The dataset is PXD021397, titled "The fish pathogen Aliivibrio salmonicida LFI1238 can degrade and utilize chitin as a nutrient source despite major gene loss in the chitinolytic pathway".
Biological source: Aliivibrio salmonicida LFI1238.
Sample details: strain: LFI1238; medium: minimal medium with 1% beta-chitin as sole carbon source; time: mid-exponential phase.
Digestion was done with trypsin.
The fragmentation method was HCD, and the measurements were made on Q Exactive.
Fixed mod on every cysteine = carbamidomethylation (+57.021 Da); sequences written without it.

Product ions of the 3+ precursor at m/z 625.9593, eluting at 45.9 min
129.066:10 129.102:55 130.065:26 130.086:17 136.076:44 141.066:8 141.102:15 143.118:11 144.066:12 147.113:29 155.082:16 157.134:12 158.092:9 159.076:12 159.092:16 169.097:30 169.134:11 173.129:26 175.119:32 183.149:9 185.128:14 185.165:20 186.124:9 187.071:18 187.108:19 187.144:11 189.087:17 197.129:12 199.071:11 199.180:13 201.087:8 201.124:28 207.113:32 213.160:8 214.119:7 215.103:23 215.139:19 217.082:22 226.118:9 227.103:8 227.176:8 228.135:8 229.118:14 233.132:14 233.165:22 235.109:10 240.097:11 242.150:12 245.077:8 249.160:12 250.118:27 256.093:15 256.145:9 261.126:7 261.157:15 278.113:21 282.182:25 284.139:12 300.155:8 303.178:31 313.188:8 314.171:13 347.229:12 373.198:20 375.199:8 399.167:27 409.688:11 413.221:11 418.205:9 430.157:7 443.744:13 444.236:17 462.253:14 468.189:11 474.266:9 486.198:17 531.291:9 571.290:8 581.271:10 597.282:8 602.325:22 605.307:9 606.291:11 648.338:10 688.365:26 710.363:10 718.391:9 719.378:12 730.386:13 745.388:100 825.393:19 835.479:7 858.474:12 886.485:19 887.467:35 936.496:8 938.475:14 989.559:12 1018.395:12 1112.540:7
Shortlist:
#1 DTGESVEDNALPWDSIK [0.90]
PTMs: none
Elemental formula: C80H122N20O32
Calculated monoisotopic mass: 1874.8534 Da
Error: +1.4 ppm
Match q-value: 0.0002
Protein match: Tail-specific protease (prc, B6ELC6)
Residues: 540-556
Protein's organism: Aliivibrio salmonicida
Neutral mass: 1874.856 Da
Residues whose order the peaks leave open: D1-T2, G3-A10, S15-I16
Ions assigned: y1 147.11, y3 347.23, y4 462.25, y5 648.34, y6 745.39, y6++ 373.20, y7 858.47, b2 217.08, b10 1018.40, y1-H2O 129.10, y1-NH3 130.09, b2-H2O 199.07, b3-H2O 256.09, a2 189.09, Imm-W 159.09
Probably co-isolated: DVVIDLVCYR, 2+, precursor 626.33. Ions: y1 175.12, b2 215.10, b3 314.17, y4 597.28, y5 710.36, y6 825.39, y7 938.48